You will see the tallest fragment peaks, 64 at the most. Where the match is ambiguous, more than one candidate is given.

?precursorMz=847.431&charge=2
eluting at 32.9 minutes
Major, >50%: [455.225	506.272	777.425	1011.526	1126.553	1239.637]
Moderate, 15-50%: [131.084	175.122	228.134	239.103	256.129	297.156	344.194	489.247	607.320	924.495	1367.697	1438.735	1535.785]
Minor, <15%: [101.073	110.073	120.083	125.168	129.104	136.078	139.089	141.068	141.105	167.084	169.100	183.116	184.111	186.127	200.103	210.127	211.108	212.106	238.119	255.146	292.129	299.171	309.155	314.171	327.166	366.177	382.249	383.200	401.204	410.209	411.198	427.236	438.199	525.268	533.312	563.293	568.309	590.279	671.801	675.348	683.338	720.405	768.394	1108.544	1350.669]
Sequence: [Carbamidomethyl]-TPAQIDSFGITPAYR (70%)
Explained peaks:
175.122: y1 +R
506.272: y4 +PAY
607.320: y5 +T
720.405: y6 +I
777.425: y7 +G
924.495: y8 +F
1011.526: y9 +S
1126.553: y10 +D
1239.637: y11 +I
1367.697: y12 +Q
1438.735: y13 +A
1535.785: y14 +P
768.394: y14 2+
256.129: b2 +[Carbamidomethyl]-TP
327.166: b3 +A
455.225: b4 +Q
568.309: b5 +I
683.338: b6 +D
489.247: y4-NH3
1108.544: y10-H2O
1350.669: y12-NH3
675.348: y12-H2O 2+
238.119: b2-H2O
309.155: b3-H2O
438.199: b4-NH3
131.084: a1
228.134: a2
299.171: a3
200.103: internal AQ
292.129: internal SFG
297.156: internal PAQ
525.268: internal PAQID
120.083: imm(F)
136.078: imm(Y)

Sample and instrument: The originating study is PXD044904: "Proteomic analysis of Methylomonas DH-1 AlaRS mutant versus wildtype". This sample is of Methylomonas sp. origin. Recorded for this sample: strain: DH-1; material: cells; medium: nitrate mineral salts medium with 20% methane. The peptides result from digestion with trypsin. Mass spectrometer: Q Exactive Plus. Fragmentation method: HCD.